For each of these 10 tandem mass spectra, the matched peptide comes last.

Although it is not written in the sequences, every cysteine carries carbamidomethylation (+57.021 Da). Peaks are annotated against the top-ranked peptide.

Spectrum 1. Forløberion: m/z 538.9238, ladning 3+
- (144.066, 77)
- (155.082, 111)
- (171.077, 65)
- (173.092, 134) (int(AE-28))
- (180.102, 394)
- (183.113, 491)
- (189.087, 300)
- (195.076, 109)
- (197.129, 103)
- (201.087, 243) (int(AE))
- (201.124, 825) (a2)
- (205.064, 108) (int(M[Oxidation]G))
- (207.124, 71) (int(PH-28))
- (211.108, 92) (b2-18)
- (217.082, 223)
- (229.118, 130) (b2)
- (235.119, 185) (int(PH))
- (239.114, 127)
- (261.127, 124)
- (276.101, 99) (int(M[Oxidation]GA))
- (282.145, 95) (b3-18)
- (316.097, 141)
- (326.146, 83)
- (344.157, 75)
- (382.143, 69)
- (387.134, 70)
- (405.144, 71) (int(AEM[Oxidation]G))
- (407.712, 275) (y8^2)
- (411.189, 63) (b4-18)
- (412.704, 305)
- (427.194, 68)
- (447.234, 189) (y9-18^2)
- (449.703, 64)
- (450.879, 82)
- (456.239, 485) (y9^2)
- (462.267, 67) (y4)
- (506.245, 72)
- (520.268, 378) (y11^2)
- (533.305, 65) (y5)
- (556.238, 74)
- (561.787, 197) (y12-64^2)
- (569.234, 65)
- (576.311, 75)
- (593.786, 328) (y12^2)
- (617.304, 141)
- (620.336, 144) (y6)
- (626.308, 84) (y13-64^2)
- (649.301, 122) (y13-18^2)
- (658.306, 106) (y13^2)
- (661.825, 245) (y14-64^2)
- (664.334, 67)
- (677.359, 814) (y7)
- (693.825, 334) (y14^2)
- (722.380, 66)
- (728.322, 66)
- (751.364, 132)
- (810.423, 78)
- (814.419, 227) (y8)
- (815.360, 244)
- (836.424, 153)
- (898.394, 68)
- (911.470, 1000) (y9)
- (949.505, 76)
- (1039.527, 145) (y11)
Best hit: EVAEM[Oxidation]GAPHGSASVRT (secure)
Mods: oxidation on M5
Precursor error: +1.7 ppm
Intensity explained: 62%

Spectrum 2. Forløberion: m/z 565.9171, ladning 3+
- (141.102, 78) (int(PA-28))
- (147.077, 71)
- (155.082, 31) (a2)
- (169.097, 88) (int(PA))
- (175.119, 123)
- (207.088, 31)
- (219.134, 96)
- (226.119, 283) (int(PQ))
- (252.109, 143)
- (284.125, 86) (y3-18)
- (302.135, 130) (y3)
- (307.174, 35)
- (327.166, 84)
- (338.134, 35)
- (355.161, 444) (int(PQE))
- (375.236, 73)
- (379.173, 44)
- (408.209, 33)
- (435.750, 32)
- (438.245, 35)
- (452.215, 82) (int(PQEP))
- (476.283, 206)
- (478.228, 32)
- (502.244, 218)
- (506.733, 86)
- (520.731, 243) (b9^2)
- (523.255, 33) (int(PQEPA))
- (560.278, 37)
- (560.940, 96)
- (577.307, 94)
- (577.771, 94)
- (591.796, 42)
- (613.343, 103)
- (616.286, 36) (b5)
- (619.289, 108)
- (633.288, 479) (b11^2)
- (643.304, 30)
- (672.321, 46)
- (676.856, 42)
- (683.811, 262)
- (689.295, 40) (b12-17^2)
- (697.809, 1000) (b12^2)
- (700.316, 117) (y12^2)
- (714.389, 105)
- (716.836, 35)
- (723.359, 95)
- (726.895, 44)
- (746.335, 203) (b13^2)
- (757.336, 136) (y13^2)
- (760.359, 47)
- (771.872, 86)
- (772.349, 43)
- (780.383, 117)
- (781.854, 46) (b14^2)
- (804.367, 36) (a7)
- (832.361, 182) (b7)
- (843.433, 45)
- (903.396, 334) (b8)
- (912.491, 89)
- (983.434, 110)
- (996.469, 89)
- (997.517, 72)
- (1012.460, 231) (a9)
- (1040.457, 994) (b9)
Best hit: [Gln->pyro-Glu]-QANRYSEAHPQEPAD (secure)
Mods: cyclisation to pyroglutamate on the N-terminus
Precursor error: +0.6 ppm
Intensity explained: 62%

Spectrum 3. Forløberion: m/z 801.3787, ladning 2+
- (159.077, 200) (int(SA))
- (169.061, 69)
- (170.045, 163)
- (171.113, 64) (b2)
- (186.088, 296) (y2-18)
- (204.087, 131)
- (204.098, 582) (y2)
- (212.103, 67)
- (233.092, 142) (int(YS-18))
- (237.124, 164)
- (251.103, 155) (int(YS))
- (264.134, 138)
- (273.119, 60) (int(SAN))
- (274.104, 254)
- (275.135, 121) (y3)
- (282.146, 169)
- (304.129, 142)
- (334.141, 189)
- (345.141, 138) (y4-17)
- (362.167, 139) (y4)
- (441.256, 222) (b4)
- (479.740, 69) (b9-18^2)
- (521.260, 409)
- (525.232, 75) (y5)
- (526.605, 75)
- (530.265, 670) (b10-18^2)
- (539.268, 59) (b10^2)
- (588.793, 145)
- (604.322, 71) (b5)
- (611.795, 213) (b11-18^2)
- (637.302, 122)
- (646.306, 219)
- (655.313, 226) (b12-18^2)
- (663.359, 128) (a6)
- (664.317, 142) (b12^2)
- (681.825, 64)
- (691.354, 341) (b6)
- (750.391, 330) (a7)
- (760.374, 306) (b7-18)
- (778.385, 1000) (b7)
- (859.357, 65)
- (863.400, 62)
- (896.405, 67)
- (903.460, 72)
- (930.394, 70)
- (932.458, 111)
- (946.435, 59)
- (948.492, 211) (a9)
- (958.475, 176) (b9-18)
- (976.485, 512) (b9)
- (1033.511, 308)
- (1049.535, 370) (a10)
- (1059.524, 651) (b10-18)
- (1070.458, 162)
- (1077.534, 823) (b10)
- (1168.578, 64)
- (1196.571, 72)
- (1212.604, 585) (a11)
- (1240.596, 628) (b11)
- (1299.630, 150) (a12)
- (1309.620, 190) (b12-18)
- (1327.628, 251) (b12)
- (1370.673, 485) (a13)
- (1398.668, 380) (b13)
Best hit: LGNRYSSPTTYSANA (secure)
Mods: none
Precursor error: -3.3 ppm
Intensity explained: 75%

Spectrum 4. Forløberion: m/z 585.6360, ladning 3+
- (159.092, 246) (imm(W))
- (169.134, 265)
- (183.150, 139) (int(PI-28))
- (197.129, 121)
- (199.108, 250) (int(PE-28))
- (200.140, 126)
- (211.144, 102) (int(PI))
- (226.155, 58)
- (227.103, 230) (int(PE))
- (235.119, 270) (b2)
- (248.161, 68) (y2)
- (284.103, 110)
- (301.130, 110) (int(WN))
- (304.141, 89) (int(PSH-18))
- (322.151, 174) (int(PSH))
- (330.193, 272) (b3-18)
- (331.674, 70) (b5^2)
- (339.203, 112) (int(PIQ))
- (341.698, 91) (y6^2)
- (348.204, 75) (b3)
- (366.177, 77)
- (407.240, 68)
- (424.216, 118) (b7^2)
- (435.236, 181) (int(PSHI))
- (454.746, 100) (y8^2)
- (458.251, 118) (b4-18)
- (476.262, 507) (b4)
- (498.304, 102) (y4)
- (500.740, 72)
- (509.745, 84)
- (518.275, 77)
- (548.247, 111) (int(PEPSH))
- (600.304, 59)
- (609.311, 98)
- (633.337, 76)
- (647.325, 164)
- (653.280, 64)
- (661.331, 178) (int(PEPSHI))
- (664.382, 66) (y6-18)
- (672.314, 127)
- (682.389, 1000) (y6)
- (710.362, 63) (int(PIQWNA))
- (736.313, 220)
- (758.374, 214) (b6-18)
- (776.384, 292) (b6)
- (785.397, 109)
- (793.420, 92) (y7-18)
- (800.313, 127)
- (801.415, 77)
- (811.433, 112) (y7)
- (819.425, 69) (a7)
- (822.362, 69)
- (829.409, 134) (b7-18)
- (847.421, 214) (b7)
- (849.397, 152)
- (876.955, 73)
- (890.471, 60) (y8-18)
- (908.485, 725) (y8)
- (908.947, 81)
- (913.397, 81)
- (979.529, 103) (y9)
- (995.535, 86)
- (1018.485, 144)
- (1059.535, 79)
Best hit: HPIQWNAPEPSHITK (secure)
Mods: none
Precursor error: -2.2 ppm
Intensity explained: 70%

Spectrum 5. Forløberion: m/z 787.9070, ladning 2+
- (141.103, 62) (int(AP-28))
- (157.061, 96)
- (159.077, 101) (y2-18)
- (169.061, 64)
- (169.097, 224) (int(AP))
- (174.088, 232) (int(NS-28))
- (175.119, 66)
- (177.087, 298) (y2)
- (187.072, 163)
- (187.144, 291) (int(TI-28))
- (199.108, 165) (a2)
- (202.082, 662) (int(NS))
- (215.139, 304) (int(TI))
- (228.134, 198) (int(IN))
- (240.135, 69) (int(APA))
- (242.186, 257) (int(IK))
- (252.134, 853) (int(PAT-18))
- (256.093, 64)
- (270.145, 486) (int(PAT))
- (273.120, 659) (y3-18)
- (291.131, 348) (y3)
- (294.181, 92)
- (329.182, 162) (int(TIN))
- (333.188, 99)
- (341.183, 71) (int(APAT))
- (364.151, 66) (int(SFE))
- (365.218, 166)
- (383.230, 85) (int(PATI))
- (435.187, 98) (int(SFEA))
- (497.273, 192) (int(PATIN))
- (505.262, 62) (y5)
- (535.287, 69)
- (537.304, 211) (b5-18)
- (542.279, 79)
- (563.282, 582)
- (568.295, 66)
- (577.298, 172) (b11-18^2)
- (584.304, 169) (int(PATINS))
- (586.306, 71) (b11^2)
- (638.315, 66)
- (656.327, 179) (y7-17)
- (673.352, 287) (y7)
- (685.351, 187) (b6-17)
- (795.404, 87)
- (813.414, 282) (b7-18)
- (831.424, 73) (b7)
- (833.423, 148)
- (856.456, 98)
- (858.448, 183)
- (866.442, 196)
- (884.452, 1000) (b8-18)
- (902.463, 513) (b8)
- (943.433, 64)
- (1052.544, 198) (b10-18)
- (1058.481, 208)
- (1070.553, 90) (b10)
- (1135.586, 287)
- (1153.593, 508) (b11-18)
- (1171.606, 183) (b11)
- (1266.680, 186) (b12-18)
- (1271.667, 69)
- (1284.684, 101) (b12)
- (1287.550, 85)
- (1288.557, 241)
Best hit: EPIKSFEAPATINSA (probable)
Mods: none
Precursor error: +0.4 ppm
Intensity explained: 76%

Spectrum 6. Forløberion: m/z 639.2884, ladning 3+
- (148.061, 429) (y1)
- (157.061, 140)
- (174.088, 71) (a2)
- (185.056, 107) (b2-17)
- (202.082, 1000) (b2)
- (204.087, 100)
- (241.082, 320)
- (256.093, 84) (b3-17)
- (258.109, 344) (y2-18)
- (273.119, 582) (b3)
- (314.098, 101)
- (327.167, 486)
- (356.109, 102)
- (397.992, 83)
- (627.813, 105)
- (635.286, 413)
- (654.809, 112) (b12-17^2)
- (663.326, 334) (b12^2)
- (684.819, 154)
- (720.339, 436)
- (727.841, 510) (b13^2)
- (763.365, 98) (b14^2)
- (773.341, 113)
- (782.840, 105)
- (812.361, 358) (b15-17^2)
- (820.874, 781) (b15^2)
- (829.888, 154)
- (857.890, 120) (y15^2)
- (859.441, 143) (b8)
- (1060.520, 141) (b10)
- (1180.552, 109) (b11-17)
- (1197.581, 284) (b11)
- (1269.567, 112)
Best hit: SNAVYRAPSNHQEADQE (secure)
Mods: none
Precursor error: -1.2 ppm
Intensity explained: 66%

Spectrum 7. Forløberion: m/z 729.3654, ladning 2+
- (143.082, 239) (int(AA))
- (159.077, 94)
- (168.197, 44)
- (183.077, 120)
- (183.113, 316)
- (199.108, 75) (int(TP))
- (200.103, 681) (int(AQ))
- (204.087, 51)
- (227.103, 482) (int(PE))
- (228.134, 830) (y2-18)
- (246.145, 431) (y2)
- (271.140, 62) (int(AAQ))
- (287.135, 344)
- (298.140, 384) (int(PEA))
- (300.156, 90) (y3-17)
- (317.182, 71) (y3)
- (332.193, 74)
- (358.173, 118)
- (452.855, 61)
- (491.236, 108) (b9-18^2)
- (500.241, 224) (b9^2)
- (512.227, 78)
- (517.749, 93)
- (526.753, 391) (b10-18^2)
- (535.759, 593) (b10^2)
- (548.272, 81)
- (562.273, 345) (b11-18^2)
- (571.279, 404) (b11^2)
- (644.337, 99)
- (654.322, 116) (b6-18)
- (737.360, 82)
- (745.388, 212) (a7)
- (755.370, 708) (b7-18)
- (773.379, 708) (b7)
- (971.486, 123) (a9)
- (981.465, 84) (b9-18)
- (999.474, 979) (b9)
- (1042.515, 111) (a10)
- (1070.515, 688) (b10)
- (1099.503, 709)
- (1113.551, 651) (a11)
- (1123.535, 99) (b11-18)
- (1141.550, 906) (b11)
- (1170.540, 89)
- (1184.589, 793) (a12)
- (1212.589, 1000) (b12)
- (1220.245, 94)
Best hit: EELRGSTPEAAAQV (probable)
Mods: none
Precursor error: +0.3 ppm
Intensity explained: 83%

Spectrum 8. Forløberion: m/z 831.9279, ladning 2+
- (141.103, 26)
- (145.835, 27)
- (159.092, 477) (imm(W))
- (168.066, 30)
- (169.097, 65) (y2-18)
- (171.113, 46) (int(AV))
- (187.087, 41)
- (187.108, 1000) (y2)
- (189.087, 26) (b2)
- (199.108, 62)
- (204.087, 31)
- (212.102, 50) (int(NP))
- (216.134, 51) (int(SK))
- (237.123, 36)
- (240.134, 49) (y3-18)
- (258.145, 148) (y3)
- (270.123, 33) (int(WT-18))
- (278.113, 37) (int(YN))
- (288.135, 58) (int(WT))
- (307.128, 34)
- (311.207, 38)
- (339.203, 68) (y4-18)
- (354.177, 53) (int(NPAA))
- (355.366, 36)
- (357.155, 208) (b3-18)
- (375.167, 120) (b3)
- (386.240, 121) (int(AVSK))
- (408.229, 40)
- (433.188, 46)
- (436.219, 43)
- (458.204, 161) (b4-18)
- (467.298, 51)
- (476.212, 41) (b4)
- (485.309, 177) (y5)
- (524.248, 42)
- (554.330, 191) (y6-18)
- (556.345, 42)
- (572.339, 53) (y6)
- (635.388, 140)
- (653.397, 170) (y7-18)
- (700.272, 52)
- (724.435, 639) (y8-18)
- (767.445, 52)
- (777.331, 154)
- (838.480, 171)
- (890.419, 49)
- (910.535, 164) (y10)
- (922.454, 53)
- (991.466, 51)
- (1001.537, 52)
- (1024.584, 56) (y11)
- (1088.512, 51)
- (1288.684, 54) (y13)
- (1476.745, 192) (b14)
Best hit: TSWTYNPAAVSKVAPA (secure)
Mods: none
Precursor error: -0.0 ppm
Intensity explained: 76%

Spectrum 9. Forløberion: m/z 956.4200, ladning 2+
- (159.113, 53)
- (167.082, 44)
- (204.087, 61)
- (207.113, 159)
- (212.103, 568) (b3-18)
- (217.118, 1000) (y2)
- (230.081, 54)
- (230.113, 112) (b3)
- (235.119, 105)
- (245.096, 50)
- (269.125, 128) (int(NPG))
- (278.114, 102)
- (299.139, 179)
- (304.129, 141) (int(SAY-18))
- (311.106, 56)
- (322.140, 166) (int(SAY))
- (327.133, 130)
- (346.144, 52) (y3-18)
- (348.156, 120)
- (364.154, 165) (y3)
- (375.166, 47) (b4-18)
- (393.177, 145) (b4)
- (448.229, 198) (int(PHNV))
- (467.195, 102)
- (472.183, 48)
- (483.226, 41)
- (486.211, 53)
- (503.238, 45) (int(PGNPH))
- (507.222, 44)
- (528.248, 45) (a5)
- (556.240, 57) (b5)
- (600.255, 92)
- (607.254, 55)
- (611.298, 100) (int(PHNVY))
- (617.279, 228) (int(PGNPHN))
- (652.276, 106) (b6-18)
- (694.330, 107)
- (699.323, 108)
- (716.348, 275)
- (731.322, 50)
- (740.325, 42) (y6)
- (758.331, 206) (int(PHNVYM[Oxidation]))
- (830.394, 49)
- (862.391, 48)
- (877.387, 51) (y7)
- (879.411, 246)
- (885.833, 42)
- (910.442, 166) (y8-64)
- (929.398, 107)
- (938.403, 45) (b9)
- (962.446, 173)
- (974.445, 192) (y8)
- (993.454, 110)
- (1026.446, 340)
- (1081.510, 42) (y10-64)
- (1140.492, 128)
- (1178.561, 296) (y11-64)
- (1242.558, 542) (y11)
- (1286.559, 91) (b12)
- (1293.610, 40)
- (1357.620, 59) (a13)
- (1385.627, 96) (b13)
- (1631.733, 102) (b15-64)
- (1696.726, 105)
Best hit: ASAYYNPGNPHNVYM[Oxidation]PT (secure)
Mods: oxidation on M15
Precursor error: -0.2 ppm
Intensity explained: 60%

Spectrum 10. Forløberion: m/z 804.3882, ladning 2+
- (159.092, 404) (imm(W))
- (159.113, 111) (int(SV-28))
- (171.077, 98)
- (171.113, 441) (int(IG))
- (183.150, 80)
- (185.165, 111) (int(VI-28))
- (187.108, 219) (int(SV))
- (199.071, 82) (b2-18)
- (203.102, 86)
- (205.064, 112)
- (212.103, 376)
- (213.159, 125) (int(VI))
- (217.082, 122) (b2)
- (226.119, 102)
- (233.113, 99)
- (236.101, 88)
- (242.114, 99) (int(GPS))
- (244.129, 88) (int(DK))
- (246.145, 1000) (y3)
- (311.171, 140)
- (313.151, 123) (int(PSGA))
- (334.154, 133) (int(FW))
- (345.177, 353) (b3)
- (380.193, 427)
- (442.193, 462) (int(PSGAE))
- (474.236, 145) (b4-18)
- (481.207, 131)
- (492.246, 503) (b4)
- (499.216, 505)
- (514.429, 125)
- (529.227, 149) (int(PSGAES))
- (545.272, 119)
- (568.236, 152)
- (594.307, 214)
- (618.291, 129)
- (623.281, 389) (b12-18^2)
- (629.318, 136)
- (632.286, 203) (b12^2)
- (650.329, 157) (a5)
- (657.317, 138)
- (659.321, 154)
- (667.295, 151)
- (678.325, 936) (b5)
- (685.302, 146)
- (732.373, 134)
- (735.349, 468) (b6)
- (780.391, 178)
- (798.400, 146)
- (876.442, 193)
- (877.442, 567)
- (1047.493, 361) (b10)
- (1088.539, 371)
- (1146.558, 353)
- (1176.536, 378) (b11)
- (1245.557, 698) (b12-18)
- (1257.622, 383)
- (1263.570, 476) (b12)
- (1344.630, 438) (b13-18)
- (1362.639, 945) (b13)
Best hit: TDKFWGPSGAESVIGG (secure)
Mods: none
Precursor error: -0.6 ppm
Intensity explained: 63%

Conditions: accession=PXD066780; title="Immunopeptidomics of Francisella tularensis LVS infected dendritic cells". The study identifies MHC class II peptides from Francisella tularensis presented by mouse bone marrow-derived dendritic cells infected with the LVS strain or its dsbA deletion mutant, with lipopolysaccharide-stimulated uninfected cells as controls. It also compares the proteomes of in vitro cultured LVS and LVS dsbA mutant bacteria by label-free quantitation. MHC-II (I-Ab) complexes were immunoprecipitated with Y-3P antibody, acid-eluted and cleaned by SCX and C18 solid-phase extraction. Bacterial pellets were lysed in SDC and digested with Lys-C/trypsin. Nano-LC C18 reversed phase with positive-mode HCD DDA on a Q Exactive. Undigested sample; no protease applied. What were the spectra measured on? Q Exactive.